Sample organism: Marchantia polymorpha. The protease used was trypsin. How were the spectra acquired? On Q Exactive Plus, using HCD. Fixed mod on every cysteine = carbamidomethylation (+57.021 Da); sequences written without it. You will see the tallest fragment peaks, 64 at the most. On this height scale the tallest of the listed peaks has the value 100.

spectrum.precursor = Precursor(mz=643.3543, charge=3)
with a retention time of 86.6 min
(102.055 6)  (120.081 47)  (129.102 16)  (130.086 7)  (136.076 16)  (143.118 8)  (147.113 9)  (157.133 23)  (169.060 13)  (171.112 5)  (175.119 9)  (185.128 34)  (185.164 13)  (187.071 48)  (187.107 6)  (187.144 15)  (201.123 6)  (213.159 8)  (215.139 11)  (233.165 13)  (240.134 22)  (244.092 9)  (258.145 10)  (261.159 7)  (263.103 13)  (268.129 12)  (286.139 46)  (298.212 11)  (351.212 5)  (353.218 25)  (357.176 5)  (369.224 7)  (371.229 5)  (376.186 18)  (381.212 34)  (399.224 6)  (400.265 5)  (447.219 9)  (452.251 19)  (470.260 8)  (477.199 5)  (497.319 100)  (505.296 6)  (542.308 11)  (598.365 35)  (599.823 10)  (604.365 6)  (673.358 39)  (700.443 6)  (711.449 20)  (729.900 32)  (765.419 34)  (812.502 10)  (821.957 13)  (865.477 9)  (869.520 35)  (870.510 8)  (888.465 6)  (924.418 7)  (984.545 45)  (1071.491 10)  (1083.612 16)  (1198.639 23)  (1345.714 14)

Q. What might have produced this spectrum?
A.
#1 EGVIALFDVDGTLTPPRK (very high, 99%)

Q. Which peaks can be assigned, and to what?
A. a_1+ at 102.055, imm. F at 120.081, y_1-H2O+ at 129.102, y_1-NH3+ at 130.086, y_1+ at 147.113, internal-IA-CO at 157.133, b_2-H2O+ at 169.060, internal-IA at 185.128, internal-VI-CO at 185.164, b_2+ at 187.071, internal-TL-CO at 187.144, internal-VI at 213.159, internal-TL at 215.139, internal-LF-CO at 233.165, a_3+ at 258.145, internal-LF at 261.159, internal-FD at 263.103, b_3-H2O+ at 268.129, b_3+ at 286.139, internal-IAL at 298.212, internal-PPR at 351.212, a_4+ at 371.229, internal-LFD at 376.186, b_4-H2O+ at 381.212, b_4+ at 399.224, y_3+ at 400.265, b_5-H2O+ at 452.251, b_5+ at 470.260, internal-FDVD at 477.199, y_4+ at 497.319, y_10++ at 542.308, y_5+ at 598.365, y_11++ at 599.823, y_12++ at 673.358, y_6+ at 711.449, y_13++ at 729.900, y_14++ at 765.419, y_7+ at 812.502, y_15++ at 821.957, y_8+ at 869.520, y_9+ at 984.545, y_10+ at 1083.612, y_11+ at 1198.639, y_12+ at 1345.714

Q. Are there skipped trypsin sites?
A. 1 left uncut: after R17.

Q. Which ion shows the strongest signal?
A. It is y_4+ at m/z 497.319: the last 4 residues (PPRK), charge 1+.